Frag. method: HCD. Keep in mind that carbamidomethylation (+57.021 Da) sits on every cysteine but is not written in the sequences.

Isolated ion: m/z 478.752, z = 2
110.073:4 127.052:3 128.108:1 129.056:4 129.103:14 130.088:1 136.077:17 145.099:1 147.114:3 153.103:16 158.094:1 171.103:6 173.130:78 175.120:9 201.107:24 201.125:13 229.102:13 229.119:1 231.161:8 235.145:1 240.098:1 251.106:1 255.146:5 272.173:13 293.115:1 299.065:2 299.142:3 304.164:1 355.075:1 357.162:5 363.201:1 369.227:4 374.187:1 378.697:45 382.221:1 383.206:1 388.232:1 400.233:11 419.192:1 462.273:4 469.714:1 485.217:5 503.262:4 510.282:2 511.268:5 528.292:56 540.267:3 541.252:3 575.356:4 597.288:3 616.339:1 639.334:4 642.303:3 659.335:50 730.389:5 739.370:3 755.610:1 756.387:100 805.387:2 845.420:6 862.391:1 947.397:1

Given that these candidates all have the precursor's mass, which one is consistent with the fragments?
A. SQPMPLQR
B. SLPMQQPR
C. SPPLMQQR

The answer is B, SLPMQQPR. Per candidate, the matched b and y ions number 2 for A, 8 for B and 1 for C.

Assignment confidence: 0.99
Fragment ions: {"y6": 756.39, "a2": 173.13, "y4": 528.29, "y5": 659.34, "y6 2+": 378.70, "internal PM-CO": 201.11, "b2": 201.13, "y2": 272.17, "internal PM": 229.10, "y3": 400.23, "y1": 175.12, "internal PMQ": 357.16, "y2-NH3": 255.15, "y4-NH3": 511.27, "y5-NH3": 642.30, "y4-H2O": 510.28, "y1-NH3": 158.09, "y3-NH3": 383.21, "y3-H2O": 382.22}